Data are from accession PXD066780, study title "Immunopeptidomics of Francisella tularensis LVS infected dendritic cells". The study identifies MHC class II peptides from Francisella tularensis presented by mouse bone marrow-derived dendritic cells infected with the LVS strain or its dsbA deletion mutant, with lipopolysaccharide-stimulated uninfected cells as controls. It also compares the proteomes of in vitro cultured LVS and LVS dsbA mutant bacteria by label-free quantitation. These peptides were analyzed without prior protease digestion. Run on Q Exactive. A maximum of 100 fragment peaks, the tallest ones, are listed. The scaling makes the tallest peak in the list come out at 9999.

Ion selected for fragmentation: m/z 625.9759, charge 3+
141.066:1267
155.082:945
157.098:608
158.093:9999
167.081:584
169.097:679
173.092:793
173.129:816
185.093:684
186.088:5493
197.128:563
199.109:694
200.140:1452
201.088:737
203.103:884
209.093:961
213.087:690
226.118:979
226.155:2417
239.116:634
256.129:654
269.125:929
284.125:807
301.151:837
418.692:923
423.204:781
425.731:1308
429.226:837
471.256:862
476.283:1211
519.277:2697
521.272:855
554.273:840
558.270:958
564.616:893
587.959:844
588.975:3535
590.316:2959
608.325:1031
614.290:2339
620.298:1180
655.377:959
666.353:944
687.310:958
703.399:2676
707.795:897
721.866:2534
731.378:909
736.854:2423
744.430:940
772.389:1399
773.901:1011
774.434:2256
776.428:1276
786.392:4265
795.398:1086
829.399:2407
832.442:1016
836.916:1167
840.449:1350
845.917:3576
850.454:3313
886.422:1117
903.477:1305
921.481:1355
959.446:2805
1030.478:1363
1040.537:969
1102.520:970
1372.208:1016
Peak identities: y5 = 519.28, y6 +A = 590.32, y7 +L = 703.40, y8 +A = 774.43, y9 +E = 903.48, y10 +H = 1040.54, y12 2+ +KY = 666.35, y14 2+ +EE = 795.40, y15 2+ +T = 845.92, y16 3+ +A = 587.96, b2 +NA = 186.09, b7 2+ = 418.69, b15 2+ = 829.40, y13-H2O 2+ = 721.87, y14-H2O 2+ = 786.39, y15-H2O 2+ = 836.92, b3-H2O = 269.13, a2 = 158.09, precursor-NH3 3+ = 620.30, int AT-H2O = 155.08, int AT = 173.09, int AK = 200.14, int EA = 201.09, int KGD = 301.15, int KYH = 429.23, int EKYH = 558.27
Top hit: NATEEKYHEALAKGDVT
P(correct): 0.99
Elemental formula: C80H126N22O30
Monoisotopic mass: 1874.9010 Da
Bonds covered: 11 of 16
Protein match: Superoxide dismutase [Mn], mitochondrial (Sod2, P09671)
Observed mass: 1874.906 Da
Stretches of unproven order: K6-Y7, K13-D15, V16-T17